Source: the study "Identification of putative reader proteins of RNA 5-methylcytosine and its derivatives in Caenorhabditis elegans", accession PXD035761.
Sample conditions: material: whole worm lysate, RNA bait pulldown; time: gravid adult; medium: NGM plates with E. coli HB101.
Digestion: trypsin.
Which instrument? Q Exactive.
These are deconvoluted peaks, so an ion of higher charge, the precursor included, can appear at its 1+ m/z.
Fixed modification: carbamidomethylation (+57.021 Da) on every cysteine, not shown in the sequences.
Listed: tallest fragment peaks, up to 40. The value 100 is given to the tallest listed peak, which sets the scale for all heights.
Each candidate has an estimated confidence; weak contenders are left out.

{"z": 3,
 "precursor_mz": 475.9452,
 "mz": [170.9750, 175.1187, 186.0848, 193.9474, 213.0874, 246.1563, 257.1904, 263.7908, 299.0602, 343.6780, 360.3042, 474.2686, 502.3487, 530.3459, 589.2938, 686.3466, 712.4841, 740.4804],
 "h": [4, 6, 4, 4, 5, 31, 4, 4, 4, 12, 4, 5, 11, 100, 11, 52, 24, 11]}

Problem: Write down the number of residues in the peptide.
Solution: It contains 12 residues.

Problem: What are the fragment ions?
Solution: 175.1187 is y1+ +R, 246.1563 is y2+ +A, 474.2686 is y4+ +ID, 589.2938 is y5+ +D, 686.3466 is y6+ +P, 343.6780 is y6++, 530.3459 is b4+, 740.4804 is b6+ +PL, 502.3487 is a4+, 712.4841 is a6+, 213.0874 is int. PD

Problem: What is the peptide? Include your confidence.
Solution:
1. RIFIPLPDIDAR	0.99